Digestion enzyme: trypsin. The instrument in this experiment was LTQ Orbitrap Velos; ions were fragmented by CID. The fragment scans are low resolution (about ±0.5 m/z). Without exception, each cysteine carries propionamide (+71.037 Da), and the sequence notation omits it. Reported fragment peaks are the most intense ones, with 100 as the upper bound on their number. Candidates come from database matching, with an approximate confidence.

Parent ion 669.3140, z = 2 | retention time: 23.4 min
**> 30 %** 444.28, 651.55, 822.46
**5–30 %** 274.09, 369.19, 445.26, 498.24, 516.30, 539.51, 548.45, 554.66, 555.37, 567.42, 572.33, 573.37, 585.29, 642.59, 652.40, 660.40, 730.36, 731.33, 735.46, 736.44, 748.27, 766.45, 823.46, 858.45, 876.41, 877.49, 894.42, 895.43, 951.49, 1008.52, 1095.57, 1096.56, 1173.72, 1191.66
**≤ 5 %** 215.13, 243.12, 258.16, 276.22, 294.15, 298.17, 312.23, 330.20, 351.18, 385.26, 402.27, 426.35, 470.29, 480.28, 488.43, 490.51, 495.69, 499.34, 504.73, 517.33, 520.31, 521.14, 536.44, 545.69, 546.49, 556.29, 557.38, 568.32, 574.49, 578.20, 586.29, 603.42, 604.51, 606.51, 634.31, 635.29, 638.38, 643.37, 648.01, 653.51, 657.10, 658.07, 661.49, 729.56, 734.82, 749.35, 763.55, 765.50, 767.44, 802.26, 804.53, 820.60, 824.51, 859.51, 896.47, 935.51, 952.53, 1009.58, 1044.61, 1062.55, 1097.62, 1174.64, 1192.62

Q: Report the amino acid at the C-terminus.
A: Lysine, K.

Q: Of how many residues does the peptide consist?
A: It contains 12 residues.

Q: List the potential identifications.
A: ELSGESYQPAEK
Confidence: confident
Alternatives: nothing close

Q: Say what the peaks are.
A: {"a2": 215.13, "b2": 243.12, "y2": 276.22, "b3-H2O": 312.23, "b4-H2O": 369.19, "y4-H2O": 426.35, "y4": 444.28, "y4+i": 445.26, "b5-H2O": 498.24, "b5-H2O+i": 499.34, "b5": 516.30, "b5+i": 517.33, "y10-H2O²⁺": 539.51, "y10²⁺": 548.45, "y5-NH3": 555.37, "y5-NH3+i": 556.29, "y5": 572.33, "y5+i": 573.37, "b6-H2O": 585.29, "b6-H2O+i": 586.29, "b6": 603.42, "prec-H2O²⁺": 660.40, "y6": 735.46, "y6+i": 736.44, "b7": 766.45, "b7+i": 767.44, "y7": 822.46, "y7+i": 823.46, "b8-H2O": 876.41, "b8-H2O+i": 877.49, "b8": 894.42, "b8+i": 895.43, "y8": 951.49, "y8+i": 952.53, "y9": 1008.52, "y9+i": 1009.58, "b10": 1062.55, "y10": 1095.57, "y10+i": 1096.56}

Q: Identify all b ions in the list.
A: b2, b5, b6, b7, b8 and b10.